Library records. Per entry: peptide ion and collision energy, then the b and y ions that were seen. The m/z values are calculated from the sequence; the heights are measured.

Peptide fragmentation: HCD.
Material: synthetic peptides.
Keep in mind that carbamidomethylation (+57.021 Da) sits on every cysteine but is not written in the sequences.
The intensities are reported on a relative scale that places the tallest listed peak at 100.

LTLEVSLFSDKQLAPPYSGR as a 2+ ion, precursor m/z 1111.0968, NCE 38
{676.341, 100} "y6",
{1116.616, 31} "y10",
{747.378, 27} "y7",
{215.139, 23} "b2",
{1318.675, 20} "y12",
{860.462, 18} "y8",
{457.266, 16} "b4",
{988.521, 16} "y9",
{1465.743, 15} "y13",
{579.289, 13} "y5",
{1665.859, 8} "y15",
{175.119, 7} "y1",
{1231.643, 7} "y11",
{1578.828, 6} "y14",
{319.172, 6} "y3",
{643.366, 4} "b6",
{232.140, 4} "y2",
{328.223, 3} "b3",
{556.334, 2} "b5",
{482.236, 2} "y4",
{1764.928, 1} "y16",
{882.968, 1} "y16^2"

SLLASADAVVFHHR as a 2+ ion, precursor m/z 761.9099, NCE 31
{201.123, 100} "b2",
{1138.575, 93} "y10",
{1209.612, 72} "y11",
{980.506, 61} "y8",
{314.207, 60} "b3",
{695.374, 57} "y5",
{596.305, 49} "y4",
{865.479, 48} "y7",
{1051.543, 40} "y9",
{175.119, 37} "y1",
{794.442, 35} "y6",
{449.237, 29} "y3",
{605.310, 27} "y11^2",
{661.852, 26} "y12^2",
{312.178, 26} "y2",
{1322.696, 22} "y12",
{385.245, 19} "b4",
{569.791, 14} "y10^2",
{658.341, 7} "b7"

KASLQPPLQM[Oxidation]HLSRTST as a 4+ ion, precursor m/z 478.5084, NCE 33
{692.356, 100} "y12^2",
{643.830, 89} "y11^2",
{400.255, 78} "b4",
{461.906, 44} "y12^3",
{120.066, 29} "y1",
{528.314, 29} "b5",
{551.278, 27} "y5",
{595.303, 18} "y10^2",
{664.362, 18} "y6",
{287.171, 16} "b3",
{200.139, 15} "b2",
{801.421, 12} "y7",
{538.761, 10} "y9^2",
{264.661, 8} "b5^2",
{429.556, 8} "y11^3",
{464.246, 6} "y4",
{948.457, 5} "y8",
{474.732, 5} "y8^2",
{802.440, 5} "b14^2",
{397.205, 2} "y10^3",
{1076.515, 2} "y9",
{313.187, 2} "b6^2",
{401.214, 2} "y7^2",
{207.098, 2} "y2",
{1189.599, 1} "y10"

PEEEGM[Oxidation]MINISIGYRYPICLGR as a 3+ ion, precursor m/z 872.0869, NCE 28
{841.446, 100} "y14^2",
{227.103, 89} "b2",
{897.988, 80} "y15^2",
{963.508, 68} "y16^2",
{1194.579, 66} "y20^2",
{1065.536, 61} "y18^2",
{1259.100, 36} "y21^2",
{1130.058, 34} "y19^2",
{356.145, 32} "b3",
{485.188, 28} "b4",
{175.119, 24} "y1",
{1037.026, 21} "y17^2",
{627.824, 17} "y10^2",
{784.424, 16} "y13^2"

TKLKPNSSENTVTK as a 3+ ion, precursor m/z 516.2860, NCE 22
{659.354, 100} "y12^2",
{230.150, 20} "b2",
{538.765, 12} "y10^2",
{602.812, 7} "y11^2",
{650.349, 6} "b12^2",
{248.160, 5} "y2",
{1076.522, 5} "y10",
{700.873, 4} "b13^2",
{562.320, 4} "y5",
{691.362, 4} "y6",
{493.269, 3} "b9^2",
{723.402, 3} "y13^2",
{147.113, 3} "y1",
{600.815, 3} "b11^2",
{428.748, 3} "b8^2",
{778.394, 2} "y7",
{343.234, 2} "b3",
{865.426, 2} "y8",
{471.329, 2} "b4",
{385.232, 1} "b7^2",
{433.217, 1} "y8^2",
{550.291, 1} "b10^2",
{389.701, 1} "y7^2",
{448.277, 1} "y4",
{341.716, 1} "b6^2",
{347.229, 1} "y3",
{769.457, 1} "b7"

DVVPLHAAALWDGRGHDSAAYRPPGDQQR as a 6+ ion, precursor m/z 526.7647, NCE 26
{215.103, 100} "b2",
{661.644, 68} "y18^3",
{723.670, 57} "y19^3",
{594.299, 45} "y10^2",
{629.818, 38} "y11^2",
{623.302, 38} "y17^3",
{673.334, 31} "y12^2",
{673.349, 31} "b13^2",
{558.781, 20} "y9^2",
{431.236, 11} "y3",
{314.171, 9} "b3",
{761.365, 9} "y20^3",
{785.044, 8} "y21^3",
{730.847, 7} "y13^2",
{832.402, 6} "y23^3",
{175.119, 5} "y1",
{399.199, 4} "y7^2",
{808.723, 3} "y22^3",
{797.390, 3} "y7",
{604.295, 2} "y16^3",
{604.304, 2} "b17^3",
{878.089, 2} "y24^3",
{477.249, 2} "y8^2",
{396.535, 2} "y10^3",
{449.225, 2} "y12^3",
{501.269, 1} "b14^3",
{487.567, 1} "y13^3"

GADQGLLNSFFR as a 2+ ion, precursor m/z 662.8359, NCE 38
{783.415, 100} "y6",
{953.520, 99} "y8",
{670.331, 70} "y5",
{244.093, 59} "b3",
{175.119, 40} "y1",
{896.499, 33} "y7",
{556.288, 28} "y4",
{129.066, 28} "b2",
{322.187, 15} "y2",
{1081.579, 12} "y9",
{469.256, 12} "y3",
{1196.606, 4} "y10",
{429.173, 3} "b5"

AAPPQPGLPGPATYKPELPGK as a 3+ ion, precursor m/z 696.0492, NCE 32
{301.187, 100} "y3",
{677.872, 83} "y13^2",
{811.451, 77} "y16^2",
{640.366, 74} "y6",
{1354.737, 20} "y13",
{147.113, 19} "y1",
{1032.572, 17} "y9",
{1054.568, 16} "b12",
{600.835, 16} "y11^2",
{414.271, 15} "y4",
{768.461, 14} "y7",
{924.007, 13} "y18^2",
{931.525, 13} "y8",
{204.134, 13} "y2",
{629.346, 9} "y12^2",
{1103.609, 7} "y10",
{384.734, 7} "y7^2",
{240.134, 7} "b3",
{516.790, 5} "y9^2",
{734.414, 5} "y14^2",
{1257.684, 5} "y12",
{466.266, 4} "y8^2",
{972.533, 4} "y19^2",
{1200.662, 4} "y11",
{143.081, 3} "b2",
{465.246, 3} "b5",
{619.320, 3} "b7"

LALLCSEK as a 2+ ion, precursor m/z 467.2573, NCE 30
{147.113, 100} "y1",
{749.386, 85} "y6",
{820.423, 71} "y7",
{636.302, 48} "y5",
{185.128, 47} "b2",
{523.218, 41} "y4",
{363.187, 18} "y3",
{276.155, 11} "y2",
{298.213, 9} "b3"